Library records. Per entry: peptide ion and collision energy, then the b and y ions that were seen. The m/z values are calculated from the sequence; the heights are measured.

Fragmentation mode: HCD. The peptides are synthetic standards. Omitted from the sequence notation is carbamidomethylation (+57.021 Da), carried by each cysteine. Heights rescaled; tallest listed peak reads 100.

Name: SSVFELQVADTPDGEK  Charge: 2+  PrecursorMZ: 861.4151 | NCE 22
[832.368] 100 y8
[931.437] 64 y9
[1059.495] 54 y10
[1172.579] 43 y11
[545.257] 38 y5
[761.331] 38 y7
[890.462] 38 b8
[646.304] 27 y6
[1301.622] 25 y12
[663.335] 24 b6
[724.849] 23 y13^2
[791.393] 22 b7
[550.251] 21 b5
[1448.690] 16 y13
[1177.573] 15 b11
[961.499] 12 b9
[274.140] 11 b3
[774.383] 10 y14^2
[421.208] 9 b4
[1076.526] 7 b10
[333.177] 6 y3
[147.113] 5 y1
[1575.717] 2 b15
[586.793] 2 y11^2
[448.204] 2 y4
[175.071] 1 b2
[1389.653] 1 b13
[817.899] 1 y15^2
[1274.626] 1 b12
[276.155] 1 y2
[1547.759] 1 y14
[530.251] 1 y10^2

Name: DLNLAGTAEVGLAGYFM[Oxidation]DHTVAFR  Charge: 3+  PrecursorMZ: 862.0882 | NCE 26
[1029.491] 100 y19^2
[1065.010] 92 y20^2
[343.161] 38 b3
[800.882] 34 y14^2
[1121.552] 30 y21^2
[456.245] 26 b4
[950.457] 26 y17^2
[914.938] 21 y16^2
[850.417] 20 y15^2
[229.118] 19 b2
[1000.980] 13 y18^2
[680.311] 8 y11^2
[1178.573] 8 y22^2
[772.372] 8 y13^2
[527.282] 7 b5
[730.399] 7 y6

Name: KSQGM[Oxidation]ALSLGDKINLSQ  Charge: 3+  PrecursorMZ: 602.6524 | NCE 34
[147.076] 100 y1
[619.287] 49 b6
[234.108] 48 y2
[732.371] 23 b7
[819.403] 22 b8
[874.463] 21 y8
[730.382] 14 b14^2
[548.250] 14 b5
[410.205] 13 b8^2
[274.628] 12 b5^2
[1104.535] 10 b11
[401.214] 8 b4
[673.361] 7 b13^2
[1074.579] 7 y10
[310.147] 6 b6^2
[932.487] 6 b9
[344.193] 6 b3
[817.441] 5 y7
[987.547] 4 y9
[216.134] 3 b2
[786.924] 3 b15^2
[830.440] 3 b16^2
[702.414] 3 y6
[461.235] 2 y4
[366.689] 2 b7^2
[616.819] 2 b12^2
[839.427] 2 y16^2
[989.508] 2 b10
[552.771] 2 b11^2
[347.193] 1 y3
[1232.630] 1 b12

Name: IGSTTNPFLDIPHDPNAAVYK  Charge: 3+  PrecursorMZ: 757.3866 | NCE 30
[848.938] 100 y15^2
[1111.553] 96 y10
[556.280] 51 y10^2
[762.414] 51 y7
[310.176] 35 y2
[171.113] 29 b2
[905.960] 21 y16^2
[612.822] 19 y11^2
[1079.034] 18 y20^2
[877.441] 15 y8
[956.484] 14 y17^2
[507.754] 14 y9^2
[147.113] 11 y1
[1014.500] 11 y9
[726.878] 10 y13^2
[574.283] 10 b6
[800.412] 10 y14^2
[1339.664] 9 y12
[258.145] 9 b3
[1224.637] 9 y11
[670.336] 9 y12^2
[1007.007] 8 y18^2
[409.245] 8 y3
[1050.523] 7 y19^2
[1046.515] 7 b10
[1452.748] 4 y13
[803.399] 4 b15^2
[480.282] 3 y4
[671.336] 3 b7
[818.404] 3 b8
[1696.869] 3 y15
[931.458] 2 b18^2
[665.362] 1 y6
[551.319] 1 y5